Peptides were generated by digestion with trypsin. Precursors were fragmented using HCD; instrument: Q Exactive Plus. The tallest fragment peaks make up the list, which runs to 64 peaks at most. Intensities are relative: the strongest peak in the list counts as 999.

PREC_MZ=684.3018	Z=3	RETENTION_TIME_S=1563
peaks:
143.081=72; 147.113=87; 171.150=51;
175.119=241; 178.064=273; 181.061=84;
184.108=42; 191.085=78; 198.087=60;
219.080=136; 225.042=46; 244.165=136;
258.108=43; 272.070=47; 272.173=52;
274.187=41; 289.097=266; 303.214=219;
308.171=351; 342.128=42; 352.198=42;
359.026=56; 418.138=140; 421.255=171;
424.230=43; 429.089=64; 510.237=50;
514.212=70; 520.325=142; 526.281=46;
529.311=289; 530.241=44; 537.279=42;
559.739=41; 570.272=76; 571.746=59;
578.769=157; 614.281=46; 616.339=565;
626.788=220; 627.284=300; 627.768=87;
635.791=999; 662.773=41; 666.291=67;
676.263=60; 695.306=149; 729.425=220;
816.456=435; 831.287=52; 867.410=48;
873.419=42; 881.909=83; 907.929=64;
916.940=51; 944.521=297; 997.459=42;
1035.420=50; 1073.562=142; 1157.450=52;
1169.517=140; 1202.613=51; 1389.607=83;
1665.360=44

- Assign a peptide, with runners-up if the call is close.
  C[+57.0215]QETESNEEQSISPEKR
Confidence in the match: high

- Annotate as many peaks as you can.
  616.339 y(5)
816.456 y(7)
944.521 y(8)
529.311 y(4)
289.097 b(2)
175.119 y(1)
729.425 y(6)
303.214 y(2)
1073.562 y(9)
418.138 b(3)
881.909 y(15)^2
831.287 b(7)-H2O
1202.613 y(10)
272.070 b(2)-NH3
537.279 y(9)^2

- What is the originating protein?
  A-kinase anchor protein 12 (Akap12, Q9WTQ5), residues 1280 to 1296.

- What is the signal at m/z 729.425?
  Peak at m/z 729.425, assigned y(6): the last 6 residues (ISPEKR), charge 1+.

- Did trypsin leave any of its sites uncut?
  1 altogether: after K16.